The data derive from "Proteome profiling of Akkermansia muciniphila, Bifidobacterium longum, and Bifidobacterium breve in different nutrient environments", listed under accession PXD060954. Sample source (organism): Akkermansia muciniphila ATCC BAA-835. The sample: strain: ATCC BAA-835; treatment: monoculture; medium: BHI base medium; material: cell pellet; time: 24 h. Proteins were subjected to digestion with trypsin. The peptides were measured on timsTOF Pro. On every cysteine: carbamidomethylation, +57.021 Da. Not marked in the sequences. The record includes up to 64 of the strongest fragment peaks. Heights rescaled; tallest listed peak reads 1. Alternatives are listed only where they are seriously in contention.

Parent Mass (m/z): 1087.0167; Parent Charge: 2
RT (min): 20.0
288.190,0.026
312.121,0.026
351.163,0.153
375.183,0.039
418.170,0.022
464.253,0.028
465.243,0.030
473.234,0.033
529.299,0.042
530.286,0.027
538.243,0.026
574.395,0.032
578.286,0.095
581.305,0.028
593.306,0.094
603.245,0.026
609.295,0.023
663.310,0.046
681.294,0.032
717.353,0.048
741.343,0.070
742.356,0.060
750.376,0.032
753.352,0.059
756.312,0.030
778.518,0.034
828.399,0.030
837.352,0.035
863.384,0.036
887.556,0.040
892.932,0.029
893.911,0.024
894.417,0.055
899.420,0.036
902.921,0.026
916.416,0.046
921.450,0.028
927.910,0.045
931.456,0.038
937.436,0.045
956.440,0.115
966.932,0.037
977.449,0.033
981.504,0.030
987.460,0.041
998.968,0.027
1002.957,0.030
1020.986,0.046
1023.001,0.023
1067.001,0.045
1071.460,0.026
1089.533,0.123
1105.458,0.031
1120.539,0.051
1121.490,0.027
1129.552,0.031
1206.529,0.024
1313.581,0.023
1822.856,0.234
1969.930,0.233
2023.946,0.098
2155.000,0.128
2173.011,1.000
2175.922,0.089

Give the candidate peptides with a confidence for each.
AGDHIVSSSTVYGGTYNLFAN
Reliability: 99%

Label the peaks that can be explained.
351.163 [y3], 464.253 [y4], 578.286 [y5], 741.343 [y6], 899.420 [y8], 956.440 [y9], 1023.001 [y19^2+], 593.306 [b6], 609.295 [b12^2+], 1822.856 [b18], 1969.930 [b19], 1020.986 [b20^2+], 937.436 [b10-18], 902.921 [b18-18^2+], 2023.946 [b20-17], 2173.011 [prec], 465.243 [internal-DHIV]

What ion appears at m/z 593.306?
The signal at m/z 593.306 is annotated b6: the first 6 residues (AGDHIV), charge 1+.

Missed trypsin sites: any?
No missed cleavages.